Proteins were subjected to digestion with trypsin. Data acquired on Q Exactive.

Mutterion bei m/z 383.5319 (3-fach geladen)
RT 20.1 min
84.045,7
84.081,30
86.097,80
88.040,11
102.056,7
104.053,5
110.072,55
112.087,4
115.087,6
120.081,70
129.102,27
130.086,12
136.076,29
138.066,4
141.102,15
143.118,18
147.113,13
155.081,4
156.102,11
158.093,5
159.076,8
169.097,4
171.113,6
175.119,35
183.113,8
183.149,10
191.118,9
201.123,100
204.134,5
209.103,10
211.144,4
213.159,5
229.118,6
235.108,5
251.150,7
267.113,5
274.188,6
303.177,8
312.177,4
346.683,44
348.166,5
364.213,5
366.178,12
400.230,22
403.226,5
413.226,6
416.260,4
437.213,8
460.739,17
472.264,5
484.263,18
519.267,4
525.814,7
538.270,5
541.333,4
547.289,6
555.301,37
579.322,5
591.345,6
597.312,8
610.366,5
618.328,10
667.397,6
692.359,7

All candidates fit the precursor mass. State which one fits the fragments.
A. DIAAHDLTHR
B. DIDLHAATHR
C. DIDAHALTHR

B. A count of matched b and y ions gives 5 for A, 10 for B and 6 for C.

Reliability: 0.99
Peak labels:
  86.10 imm L/I
  88.04 a1
  110.07 imm H
  112.09 imm R-NH3
  158.09 y1-NH3
  175.12 y1
  201.12 a2
  209.10 int. HA
  229.12 b2
  251.15 int. LH
  312.18 y2
  346.68 y6^2+
  366.18 int. DLH
  403.23 y7^2+
  413.23 y3
  437.21 int. DLHA
  460.74 y8^2+
  484.26 y4
  538.27 y5-NH3
  555.30 y5
  692.36 y6